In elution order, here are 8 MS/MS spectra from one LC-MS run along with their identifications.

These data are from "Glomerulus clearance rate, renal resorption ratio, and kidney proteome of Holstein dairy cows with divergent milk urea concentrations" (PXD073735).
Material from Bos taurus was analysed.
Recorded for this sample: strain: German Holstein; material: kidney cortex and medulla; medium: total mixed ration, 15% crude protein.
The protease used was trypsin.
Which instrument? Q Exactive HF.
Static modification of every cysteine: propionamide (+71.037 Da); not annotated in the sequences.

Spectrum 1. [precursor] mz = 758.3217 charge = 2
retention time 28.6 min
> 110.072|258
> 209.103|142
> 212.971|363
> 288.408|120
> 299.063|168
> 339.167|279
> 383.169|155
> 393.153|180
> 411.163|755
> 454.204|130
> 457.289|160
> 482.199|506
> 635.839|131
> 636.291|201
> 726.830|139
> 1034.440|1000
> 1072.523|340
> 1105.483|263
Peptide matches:
1. (ac)-SGSHAPEGDCCLR (0.90)
Elemental formula: C59H94N20O23S2 | Protein: Methylthioribulose-1-phosphate dehydratase (APIP, Q0VCJ2) | Organism: Bos taurus
Annotation: [(636.291, "y4"), (1034.440, "y8"), (1105.483, "y9"), (411.163, "b4"), (482.199, "b5"), (383.169, "b8++"), (393.153, "b4-H2O"), (454.204, "a5"), (209.103, "HA internal"), (110.072, "immonium H")]

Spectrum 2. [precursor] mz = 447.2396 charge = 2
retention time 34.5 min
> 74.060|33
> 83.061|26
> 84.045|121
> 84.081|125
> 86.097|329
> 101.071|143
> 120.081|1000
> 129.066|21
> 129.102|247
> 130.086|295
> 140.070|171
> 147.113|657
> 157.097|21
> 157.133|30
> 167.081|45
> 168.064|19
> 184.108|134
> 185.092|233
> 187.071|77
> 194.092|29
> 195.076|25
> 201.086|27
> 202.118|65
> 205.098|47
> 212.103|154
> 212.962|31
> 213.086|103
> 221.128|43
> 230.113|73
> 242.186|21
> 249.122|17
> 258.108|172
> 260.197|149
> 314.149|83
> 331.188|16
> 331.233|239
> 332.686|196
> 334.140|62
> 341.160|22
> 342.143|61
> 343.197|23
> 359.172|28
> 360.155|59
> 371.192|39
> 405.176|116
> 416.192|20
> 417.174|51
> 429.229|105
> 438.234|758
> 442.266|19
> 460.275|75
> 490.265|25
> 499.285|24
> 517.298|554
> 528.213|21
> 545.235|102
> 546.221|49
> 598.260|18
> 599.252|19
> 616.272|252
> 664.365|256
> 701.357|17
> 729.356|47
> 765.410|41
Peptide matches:
1. QTFGEAIK (0.99)
Elemental formula: C40H64N10O13
Annotation: [(147.113, "y1"), (260.197, "y2"), (331.233, "y3"), (460.275, "y4"), (517.298, "y5"), (664.365, "y6"), (332.686, "y6++"), (765.410, "y7"), (230.113, "b2"), (129.102, "y1-H2O"), (130.086, "y1-NH3"), (242.186, "y2-H2O"), (442.266, "y4-H2O"), (499.285, "y5-H2O"), (212.103, "b2-H2O"), (213.086, "b2-NH3"), (359.172, "b3-H2O"), (360.155, "b3-NH3"), (416.192, "b4-H2O"), (417.174, "b4-NH3"), (545.235, "b5-H2O"), (546.221, "b5-NH3"), (616.272, "b6-H2O"), (729.356, "b7-H2O"), (101.071, "a1"), (202.118, "a2"), (438.234, "precursor-H2O++"), (187.071, "GE internal"), (201.086, "EA internal"), (205.098, "FG internal"), (221.128, "TF-CO internal"), (249.122, "TF internal"), (258.108, "GEA internal"), (334.140, "FGE internal"), (371.192, "GEAI internal"), (405.176, "FGEA internal"), (74.060, "immonium T"), (84.045, "immonium E-H2O"), (84.081, "immonium K-NH3"), (86.097, "immonium L/I"), (120.081, "immonium F")]

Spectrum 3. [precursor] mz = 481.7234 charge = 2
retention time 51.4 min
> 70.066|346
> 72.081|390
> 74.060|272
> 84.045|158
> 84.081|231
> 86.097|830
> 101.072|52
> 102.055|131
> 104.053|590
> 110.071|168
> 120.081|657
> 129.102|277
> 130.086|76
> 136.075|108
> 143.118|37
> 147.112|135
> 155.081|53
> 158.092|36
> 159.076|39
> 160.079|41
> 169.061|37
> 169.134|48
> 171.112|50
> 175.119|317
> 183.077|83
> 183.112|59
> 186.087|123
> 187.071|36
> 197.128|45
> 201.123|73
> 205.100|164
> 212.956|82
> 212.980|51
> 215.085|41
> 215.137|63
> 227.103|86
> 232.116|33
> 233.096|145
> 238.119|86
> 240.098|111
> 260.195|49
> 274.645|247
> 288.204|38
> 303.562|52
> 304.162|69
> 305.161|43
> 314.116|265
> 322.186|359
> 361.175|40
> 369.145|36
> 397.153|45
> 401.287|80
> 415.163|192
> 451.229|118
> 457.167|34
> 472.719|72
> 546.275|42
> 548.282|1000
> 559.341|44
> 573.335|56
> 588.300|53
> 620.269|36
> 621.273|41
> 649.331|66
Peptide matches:
1. (pyro)-QAMTPEFR (0.99)
Elemental formula: C42H63N11O13S | Protein: Serine hydroxymethyltransferase, cytosolic (SHMT1, Q5E9P9) | Organism: Bos taurus
Annotation: [(175.119, "y1"), (322.186, "y2"), (451.229, "y3"), (548.282, "y4"), (274.645, "y4++"), (649.331, "y5"), (183.077, "b2"), (314.116, "b3"), (415.163, "b4"), (158.092, "y1-NH3"), (305.161, "y2-NH3"), (397.153, "b4-H2O"), (84.045, "a1"), (155.081, "a2"), (472.719, "precursor-H2O++"), (205.100, "MT-CO internal"), (215.085, "MT-H2O internal"), (227.103, "PE internal"), (233.096, "MT internal"), (70.066, "immonium P"), (74.060, "immonium T"), (101.072, "immonium Q"), (102.055, "immonium E"), (104.053, "immonium M"), (120.081, "immonium F")]

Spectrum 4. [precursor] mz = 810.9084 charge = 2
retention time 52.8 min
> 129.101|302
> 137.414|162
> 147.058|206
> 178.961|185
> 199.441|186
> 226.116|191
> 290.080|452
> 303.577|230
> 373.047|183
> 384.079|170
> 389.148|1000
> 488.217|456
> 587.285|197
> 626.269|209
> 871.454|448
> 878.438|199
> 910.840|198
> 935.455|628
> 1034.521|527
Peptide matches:
1. CDVVVVGGGISGM(ox)AAAK (0.90)
Elemental formula: C67H117N19O23S2 | Protein: Amine oxidase [flavin-containing] B (MAOB, P56560) | Organism: Bos taurus
Annotation: [(878.438, "y10"), (935.455, "y11"), (1034.521, "y12"), (290.080, "b2"), (389.148, "b3"), (488.217, "b4"), (587.285, "b5"), (129.101, "y1-H2O"), (147.058, "a1")]

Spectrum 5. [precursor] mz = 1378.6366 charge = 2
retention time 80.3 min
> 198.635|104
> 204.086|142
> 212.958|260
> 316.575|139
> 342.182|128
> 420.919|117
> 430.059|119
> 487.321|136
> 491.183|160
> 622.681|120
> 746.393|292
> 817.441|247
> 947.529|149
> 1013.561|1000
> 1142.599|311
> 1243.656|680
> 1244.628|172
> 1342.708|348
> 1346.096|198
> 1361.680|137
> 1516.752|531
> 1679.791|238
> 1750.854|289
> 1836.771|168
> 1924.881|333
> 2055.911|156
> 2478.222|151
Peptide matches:
1. MTEEPLMCAYCVTEPVAGSDVAGIK (0.90)
Elemental formula: C117H190N28O40S4 | Protein: Medium-chain specific acyl-CoA dehydrogenase, mitochondrial (ACADM, Q3SZB4) | Organism: Bos taurus
Annotation: [(487.321, "y5"), (746.393, "y8"), (817.441, "y9"), (1013.561, "y11"), (1142.599, "y12"), (1243.656, "y13"), (1342.708, "y14"), (1516.752, "y15"), (1679.791, "y16"), (1750.854, "y17"), (1924.881, "y18"), (2055.911, "y19"), (491.183, "b4"), (342.182, "PLM internal")]

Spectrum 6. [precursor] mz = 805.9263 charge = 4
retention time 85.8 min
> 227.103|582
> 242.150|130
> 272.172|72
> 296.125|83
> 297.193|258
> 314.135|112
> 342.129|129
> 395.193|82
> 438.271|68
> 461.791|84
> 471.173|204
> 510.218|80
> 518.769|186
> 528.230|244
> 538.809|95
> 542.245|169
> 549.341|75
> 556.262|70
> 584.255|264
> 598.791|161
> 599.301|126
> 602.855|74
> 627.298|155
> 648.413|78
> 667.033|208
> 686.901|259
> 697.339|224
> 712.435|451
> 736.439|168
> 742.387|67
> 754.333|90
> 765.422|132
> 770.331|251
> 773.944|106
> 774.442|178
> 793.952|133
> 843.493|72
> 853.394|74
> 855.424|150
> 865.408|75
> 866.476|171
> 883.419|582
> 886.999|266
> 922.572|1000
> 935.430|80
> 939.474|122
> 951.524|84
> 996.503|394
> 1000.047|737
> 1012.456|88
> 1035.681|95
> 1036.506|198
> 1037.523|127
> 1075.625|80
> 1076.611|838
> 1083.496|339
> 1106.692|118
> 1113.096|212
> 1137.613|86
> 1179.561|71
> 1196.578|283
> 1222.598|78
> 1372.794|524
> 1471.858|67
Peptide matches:
1. IPEDEIWLPEPESVDVPAKPITTTFLQR (0.99)
Elemental formula: C148H230N34O46 | Protein: Amine oxidase [flavin-containing] B (MAOB, P56560) | Organism: Bos taurus
Annotation: [(765.422, "y6"), (866.476, "y7"), (1076.611, "y9"), (538.809, "y9++"), (602.855, "y10++"), (1372.794, "y12"), (686.901, "y12++"), (1471.858, "y13"), (736.439, "y13++"), (793.952, "y14++"), (886.999, "y16++"), (951.524, "y17++"), (1000.047, "y18++"), (667.033, "y18+++"), (1113.096, "y20++"), (584.255, "b5"), (697.339, "b6"), (883.419, "b7"), (996.503, "b8"), (1222.598, "b10"), (865.408, "b7-H2O"), (556.262, "a5"), (855.424, "a7"), (227.103, "PE internal"), (242.150, "LQ internal"), (296.125, "PES-H2O internal"), (297.193, "PAK internal"), (314.135, "PES internal"), (342.129, "PED internal"), (471.173, "PEDE internal"), (528.230, "PESVD internal"), (627.298, "PESVDV internal"), (770.331, "PEDEIW internal")]

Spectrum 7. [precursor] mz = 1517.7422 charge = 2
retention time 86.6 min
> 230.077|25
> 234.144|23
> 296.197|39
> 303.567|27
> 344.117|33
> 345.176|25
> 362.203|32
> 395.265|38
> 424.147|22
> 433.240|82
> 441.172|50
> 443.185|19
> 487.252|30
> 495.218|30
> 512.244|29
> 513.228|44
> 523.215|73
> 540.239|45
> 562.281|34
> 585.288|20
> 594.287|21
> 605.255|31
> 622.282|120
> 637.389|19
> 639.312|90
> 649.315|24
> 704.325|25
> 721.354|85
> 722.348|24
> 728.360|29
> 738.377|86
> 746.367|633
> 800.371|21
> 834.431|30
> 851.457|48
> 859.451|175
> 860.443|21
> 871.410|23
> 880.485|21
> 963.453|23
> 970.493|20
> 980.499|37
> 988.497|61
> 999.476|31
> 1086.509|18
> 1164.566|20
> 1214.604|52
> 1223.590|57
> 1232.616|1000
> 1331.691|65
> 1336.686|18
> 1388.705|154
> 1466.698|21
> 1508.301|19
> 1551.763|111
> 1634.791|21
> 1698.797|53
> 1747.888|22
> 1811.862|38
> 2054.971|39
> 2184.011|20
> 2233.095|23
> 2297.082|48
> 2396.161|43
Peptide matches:
1. DNNPVVVLENELM(ox)YGVPFELPSEAQSK (0.98)
Elemental formula: C134H208N32O46S | Protein: Pyruvate dehydrogenase E1 component subunit beta, mitochondrial (PDHB, P11966) | Organism: Bos taurus
Annotation: [(234.144, "y2"), (362.203, "y3"), (433.240, "y4"), (562.281, "y5"), (649.315, "y6"), (746.367, "y7"), (859.451, "y8"), (988.497, "y9"), (1232.616, "y11"), (1331.691, "y12"), (1388.705, "y13"), (1551.763, "y14"), (1698.797, "y15"), (2054.971, "y18"), (2184.011, "y19"), (2297.082, "y20"), (2396.161, "y21"), (230.077, "b2"), (344.117, "b3"), (441.172, "b4"), (540.239, "b5"), (639.312, "b6"), (738.377, "b7"), (851.457, "b8"), (980.499, "b9"), (1223.590, "b11"), (1336.686, "b12"), (345.176, "y3-NH3"), (728.360, "y7-H2O"), (1214.604, "y11-H2O"), (1747.888, "y16-CH4SO"), (2233.095, "y20-CH4SO"), (424.147, "b4-NH3"), (523.215, "b5-NH3"), (622.282, "b6-NH3"), (721.354, "b7-NH3"), (834.431, "b8-NH3"), (512.244, "a5"), (296.197, "PVV internal"), (395.265, "PVVV internal"), (487.252, "PFEL internal"), (513.228, "PSEAQ internal"), (637.389, "PVVVLE internal")]

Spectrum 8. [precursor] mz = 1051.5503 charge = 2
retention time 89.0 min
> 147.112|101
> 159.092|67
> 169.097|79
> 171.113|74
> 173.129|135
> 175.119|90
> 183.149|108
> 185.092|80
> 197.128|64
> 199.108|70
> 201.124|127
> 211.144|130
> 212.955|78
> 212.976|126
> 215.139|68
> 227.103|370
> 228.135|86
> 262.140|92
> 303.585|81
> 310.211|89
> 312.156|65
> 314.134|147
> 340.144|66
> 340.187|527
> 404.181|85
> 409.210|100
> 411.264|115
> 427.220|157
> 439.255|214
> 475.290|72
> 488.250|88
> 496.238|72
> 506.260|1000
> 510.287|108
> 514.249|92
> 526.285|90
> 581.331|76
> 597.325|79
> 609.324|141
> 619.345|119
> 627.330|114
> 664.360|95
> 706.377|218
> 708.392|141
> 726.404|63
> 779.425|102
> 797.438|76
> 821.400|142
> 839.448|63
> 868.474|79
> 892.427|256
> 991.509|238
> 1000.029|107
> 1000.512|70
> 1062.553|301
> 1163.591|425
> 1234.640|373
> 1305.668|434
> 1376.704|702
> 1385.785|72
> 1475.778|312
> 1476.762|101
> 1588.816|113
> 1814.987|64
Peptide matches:
1. SLSPELVAAATAVADSLPFDK (0.99)
Elemental formula: C94H152N22O32 | Protein: Small ribosomal subunit protein mS31 (MRPS31, P82925) | Organism: Bos taurus
Annotation: [(147.112, "y1"), (262.140, "y2"), (409.210, "y3"), (506.260, "y4"), (619.345, "y5"), (706.377, "y6"), (821.400, "y7"), (892.427, "y8"), (991.509, "y9"), (1062.553, "y10"), (1163.591, "y11"), (1234.640, "y12"), (1305.668, "y13"), (1376.704, "y14"), (1475.778, "y15"), (201.124, "b2"), (514.249, "b5"), (627.330, "b6"), (726.404, "b7"), (797.438, "b8"), (868.474, "b9"), (488.250, "y4-H2O"), (496.238, "b5-H2O"), (609.324, "b6-H2O"), (708.392, "b7-H2O"), (779.425, "b8-H2O"), (173.129, "a2"), (171.113, "VA internal"), (183.149, "LP-CO internal"), (185.092, "SP internal"), (199.108, "PE-CO internal"), (211.144, "LP internal"), (227.103, "PE internal"), (314.134, "SPE internal"), (340.187, "PEL internal"), (427.220, "LSPE internal"), (439.255, "PELV internal"), (581.331, "PELVAA internal")]